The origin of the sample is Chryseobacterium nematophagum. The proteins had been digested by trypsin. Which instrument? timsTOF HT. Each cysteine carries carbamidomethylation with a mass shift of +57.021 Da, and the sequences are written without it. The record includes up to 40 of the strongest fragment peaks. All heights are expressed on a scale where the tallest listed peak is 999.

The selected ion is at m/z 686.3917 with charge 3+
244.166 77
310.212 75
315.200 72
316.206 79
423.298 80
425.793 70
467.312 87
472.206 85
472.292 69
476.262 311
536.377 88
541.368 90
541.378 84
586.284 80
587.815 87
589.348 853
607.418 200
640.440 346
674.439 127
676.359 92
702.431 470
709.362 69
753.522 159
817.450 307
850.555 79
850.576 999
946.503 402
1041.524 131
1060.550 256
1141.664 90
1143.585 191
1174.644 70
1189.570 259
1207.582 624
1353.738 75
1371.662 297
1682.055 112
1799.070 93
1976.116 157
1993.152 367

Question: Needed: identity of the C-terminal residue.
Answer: Lysine, K.

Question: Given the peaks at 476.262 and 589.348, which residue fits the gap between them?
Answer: Between the peaks lies a gap of 113.086, matching leucine or isoleucine (L/I), for which the residue mass is 113.084.

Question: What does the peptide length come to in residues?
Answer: 19 amino acid residues.

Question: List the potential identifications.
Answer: HGPIALIDENM[+15.9949]PIVIIAPK
Probability correct: 99%

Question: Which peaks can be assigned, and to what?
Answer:
y8 850.576
b6 589.348
b11 1207.582
b7 702.431
b9 946.503
y6 640.440
b5 476.262
b8 817.450
b11-H2O 1189.570
b10 1060.550
PIVIIA internal 607.418
b11-CH4SO 1143.585
y7 753.522
a7 674.439
y17-CH4SO 1799.070
y5 541.368
IDEN internal 472.206
PIVI internal 423.298
y2 244.166
PIV internal 310.212
y3 315.200
y8^2 425.793
b13^2 709.362

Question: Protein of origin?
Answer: Glutamine--fructose-6-phosphate aminotransferase [isomerizing] (glmS, A0A3M7TI62), residues 513 to 531.

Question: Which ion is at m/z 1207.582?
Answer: That peak, m/z 1207.582, is b11: the first 11 residues (HGPIALIDENM), charge 1+.